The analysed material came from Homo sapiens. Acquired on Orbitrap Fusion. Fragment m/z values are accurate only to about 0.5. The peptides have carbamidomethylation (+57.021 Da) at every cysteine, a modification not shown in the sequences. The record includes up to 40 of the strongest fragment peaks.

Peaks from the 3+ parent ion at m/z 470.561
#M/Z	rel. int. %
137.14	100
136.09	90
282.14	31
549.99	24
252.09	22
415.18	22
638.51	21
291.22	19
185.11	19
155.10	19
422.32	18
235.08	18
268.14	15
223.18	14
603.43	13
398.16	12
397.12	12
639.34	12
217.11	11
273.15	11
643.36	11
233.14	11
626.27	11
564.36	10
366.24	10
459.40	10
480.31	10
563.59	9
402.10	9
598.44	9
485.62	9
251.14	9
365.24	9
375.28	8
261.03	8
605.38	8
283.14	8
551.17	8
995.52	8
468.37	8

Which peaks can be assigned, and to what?
155.10 is y(1), 291.22 is y(2), 422.32 is y(3), 638.51 is y(5), 995.52 is y(8), 415.18 is b(3), 643.36 is b(5), 137.14 is y(1)-H2O, 375.28 is y(6)-H2O++, 261.03 is b(2)-NH3, 397.12 is b(3)-H2O, 398.16 is b(3)-NH3, 626.27 is b(5)-NH3, 136.09 is immonium Y

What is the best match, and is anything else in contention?
YNHIDESEMK(+8)K(+8), probability 99%

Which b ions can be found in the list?
b3 and b5.